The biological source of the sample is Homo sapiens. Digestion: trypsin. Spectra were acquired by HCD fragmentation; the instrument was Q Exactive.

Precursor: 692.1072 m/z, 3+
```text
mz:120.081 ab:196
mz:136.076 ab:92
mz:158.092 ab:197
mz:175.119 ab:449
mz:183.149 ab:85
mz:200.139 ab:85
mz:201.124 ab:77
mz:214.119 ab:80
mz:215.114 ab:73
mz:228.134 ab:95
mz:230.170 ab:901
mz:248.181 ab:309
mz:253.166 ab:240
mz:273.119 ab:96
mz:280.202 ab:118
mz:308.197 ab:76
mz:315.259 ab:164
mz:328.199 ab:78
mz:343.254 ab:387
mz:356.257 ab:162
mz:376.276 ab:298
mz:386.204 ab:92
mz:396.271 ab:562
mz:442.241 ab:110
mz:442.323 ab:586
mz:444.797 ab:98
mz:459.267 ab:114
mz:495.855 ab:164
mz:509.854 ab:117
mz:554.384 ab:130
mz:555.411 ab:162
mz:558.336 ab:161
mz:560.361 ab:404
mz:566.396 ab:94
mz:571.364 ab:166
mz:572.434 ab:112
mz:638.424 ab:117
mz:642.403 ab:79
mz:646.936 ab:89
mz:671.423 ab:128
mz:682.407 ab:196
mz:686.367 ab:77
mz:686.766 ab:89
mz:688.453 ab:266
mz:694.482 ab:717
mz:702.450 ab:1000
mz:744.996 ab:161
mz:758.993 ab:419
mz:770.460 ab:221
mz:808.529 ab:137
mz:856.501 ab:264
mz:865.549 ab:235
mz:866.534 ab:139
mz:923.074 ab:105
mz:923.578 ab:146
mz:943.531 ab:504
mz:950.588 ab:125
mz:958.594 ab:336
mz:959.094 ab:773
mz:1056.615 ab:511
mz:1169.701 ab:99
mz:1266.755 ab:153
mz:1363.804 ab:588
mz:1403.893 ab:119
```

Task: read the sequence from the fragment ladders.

The neutral mass of the precursor (m/z 692.1072, 3+) is 2073.300 Da.

y fragments, read from the C-terminus, starting with one water and one proton (19.018):
y1 175.119: +156.101 = R
y ion 459.267: +284.148 = maybe Q + R; order not shown
y ion 558.336: +99.069 = V
y ion 671.423: +113.087 = L/I
y ion 856.501: +185.078 = maybe A + N, or G + Q; order not shown
y ion 943.531: +87.030 = S
y ion 1056.615: +113.084 = L/I
y ion 1169.701: +113.086 = L/I
y ion 1266.755: +97.054 = P
y ion 1363.804: +97.049 = P
Taking the last y ion from MH+ leaves 710.50 = an unassigned stretch

Here is the b series, read from the N-terminus and starting from a proton (1.007):
b1 343.254: +342.247 = L/I with the terminal +229.16
b2 442.323: +99.069 = V
b3 555.411: +113.088 = L/I
b ion 1403.893: +848.482 = an unassigned stretch

Given the precursor mass, the b ion at 555.411 and the y ion at 1363.804 break bonds that are 156.10 apart: R

That gives [TMT6plex]-LVLRPPLLS<gap 185.078>LV<gap 284.148>R; these steps do not settle the rest. L = Leu or Ile.

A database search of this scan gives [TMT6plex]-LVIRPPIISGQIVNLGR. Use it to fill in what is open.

GQ weighs 185.080, for the gap of 185.078.
NLG weighs 284.148, for the gap of 284.148.
Total: 2073.299 Da calculated, 2073.300 Da from the precursor.

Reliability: 99%
Labelled peaks: y_1 +R (175.119); y_4 +NLG (459.267); y_5 +V (558.336); y_6 +I (671.423); y_8 +GQ (856.501); y_9 +S (943.531); y_10 +I (1056.615); y_11 +I (1169.701); y_12 +P (1266.755); y_13 +P (1363.804); y_13²⁺ (682.407); y_16²⁺ +VIR (866.534); b_1 +[TMT6plex]-L (343.254); b_2 +V (442.323); b_3 +I (555.411); b_4²⁺ +R (356.257); b_7²⁺ +PPI (509.854); b_8²⁺ +I (566.396); b_10²⁺ +SG (638.424); b_11 +Q (1403.893); b_11²⁺ (702.450); b_12²⁺ +I (758.993); b_13²⁺ +V (808.529); b_14²⁺ +N (865.549); y_1-NH3 (158.092); y_2-NH3 (215.114); y_3-NH3 (328.199); y_4-NH3 (442.241); b_4-NH3 (694.482); b_5-NH3²⁺ (396.271); b_6-NH3²⁺ (444.797); a_1 (315.259); int(NL-CO) (200.139); int(IS) (201.124); int(VN) (214.119); int(NL) (228.134); int(SGQ) (273.119); int(PPI) (308.197); int(ISGQ) (386.204); intact tag (230.170)